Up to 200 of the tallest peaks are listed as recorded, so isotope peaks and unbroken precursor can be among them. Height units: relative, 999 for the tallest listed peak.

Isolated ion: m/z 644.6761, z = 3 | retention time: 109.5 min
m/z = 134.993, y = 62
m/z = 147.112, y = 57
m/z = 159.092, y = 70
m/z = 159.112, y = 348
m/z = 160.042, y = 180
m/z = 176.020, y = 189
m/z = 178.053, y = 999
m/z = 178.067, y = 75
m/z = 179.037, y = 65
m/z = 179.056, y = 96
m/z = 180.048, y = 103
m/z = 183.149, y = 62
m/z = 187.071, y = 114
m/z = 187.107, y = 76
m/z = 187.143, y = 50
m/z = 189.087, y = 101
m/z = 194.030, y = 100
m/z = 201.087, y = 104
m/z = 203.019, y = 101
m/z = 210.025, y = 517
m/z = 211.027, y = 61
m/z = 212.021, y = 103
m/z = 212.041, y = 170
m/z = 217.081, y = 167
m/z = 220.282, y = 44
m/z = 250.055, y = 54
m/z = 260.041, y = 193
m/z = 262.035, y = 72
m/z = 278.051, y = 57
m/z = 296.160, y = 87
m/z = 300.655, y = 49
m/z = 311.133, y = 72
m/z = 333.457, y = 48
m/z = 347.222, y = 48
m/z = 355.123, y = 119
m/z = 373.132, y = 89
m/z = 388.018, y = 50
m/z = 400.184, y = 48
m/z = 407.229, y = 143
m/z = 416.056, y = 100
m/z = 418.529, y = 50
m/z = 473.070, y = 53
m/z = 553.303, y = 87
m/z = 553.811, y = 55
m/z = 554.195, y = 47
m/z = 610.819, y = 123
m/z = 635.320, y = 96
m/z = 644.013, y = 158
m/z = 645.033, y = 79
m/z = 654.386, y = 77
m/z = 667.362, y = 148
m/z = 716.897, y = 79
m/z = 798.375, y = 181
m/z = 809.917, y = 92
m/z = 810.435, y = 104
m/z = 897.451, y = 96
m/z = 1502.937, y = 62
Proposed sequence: EALGEVLN[Deamidated]GDRLVSAPYK - strong
PTMs: deamidation on N8
Precursor error: +3.3 ppm
Bonds covered: 8 of 17
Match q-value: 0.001
Observed mass: 1931.006 Da
Residues whose order the peaks leave open: E1-A2, G4-E5, G9-A15, P16-Y17
Fragment matches:
147.11	y1
201.09	b2
296.16	b3-H2O
407.23	y3
553.30	y10^2
610.82	y11^2
667.36	y12^2
716.90	y13^2
809.92	y15^2

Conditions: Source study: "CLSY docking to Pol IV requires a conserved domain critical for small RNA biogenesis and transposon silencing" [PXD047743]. The specimen is from Arabidopsis thaliana. Experimental condition: material: flowers, immunoprecipitated. The digest was prepared with trypsin. Mass spectrometer: Q Exactive.